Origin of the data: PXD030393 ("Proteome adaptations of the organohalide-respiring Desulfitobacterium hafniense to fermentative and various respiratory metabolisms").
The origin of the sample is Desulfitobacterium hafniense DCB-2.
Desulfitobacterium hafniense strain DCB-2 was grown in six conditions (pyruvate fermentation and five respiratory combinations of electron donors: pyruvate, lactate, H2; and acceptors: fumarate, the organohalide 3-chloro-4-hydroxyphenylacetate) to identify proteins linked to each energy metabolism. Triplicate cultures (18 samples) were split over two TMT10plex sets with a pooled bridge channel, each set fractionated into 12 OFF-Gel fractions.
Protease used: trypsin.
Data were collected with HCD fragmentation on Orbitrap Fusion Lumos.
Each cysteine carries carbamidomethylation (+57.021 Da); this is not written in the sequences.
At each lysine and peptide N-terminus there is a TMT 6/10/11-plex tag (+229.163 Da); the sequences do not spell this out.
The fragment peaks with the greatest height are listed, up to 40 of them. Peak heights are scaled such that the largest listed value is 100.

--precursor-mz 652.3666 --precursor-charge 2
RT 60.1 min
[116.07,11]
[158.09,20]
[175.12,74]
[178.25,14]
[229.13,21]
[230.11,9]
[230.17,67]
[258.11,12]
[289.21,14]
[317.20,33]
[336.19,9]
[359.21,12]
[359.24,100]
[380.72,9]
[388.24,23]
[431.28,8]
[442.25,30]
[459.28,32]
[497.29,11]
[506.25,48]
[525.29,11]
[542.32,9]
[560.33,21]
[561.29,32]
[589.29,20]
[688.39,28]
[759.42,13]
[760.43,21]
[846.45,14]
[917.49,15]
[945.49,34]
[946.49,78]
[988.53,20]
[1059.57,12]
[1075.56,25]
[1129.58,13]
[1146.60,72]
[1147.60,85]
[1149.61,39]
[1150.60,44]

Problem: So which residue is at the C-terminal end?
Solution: Arginine (R).

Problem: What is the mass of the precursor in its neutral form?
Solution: It comes to 1302.719 Da, via (m/z − 1.00728) × 2.

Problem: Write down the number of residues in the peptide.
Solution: 11 amino acid residues.

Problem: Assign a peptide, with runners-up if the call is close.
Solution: SAATQAADLAR [almost certain, 99%]

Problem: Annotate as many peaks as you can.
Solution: 359.24 is y3; 175.12 is y1; 230.17 is whole tag; 945.49 is b8; 317.20 is b1; 459.28 is b3; 688.39 is b5; 388.24 is b2; 229.13 is y2-NH3; 560.33 is b4; 158.09 is y1-NH3; 917.49 is a8; 289.21 is a1; 759.42 is b6; 258.11 is internal-AAD; 542.32 is b4-H2O; 431.28 is a3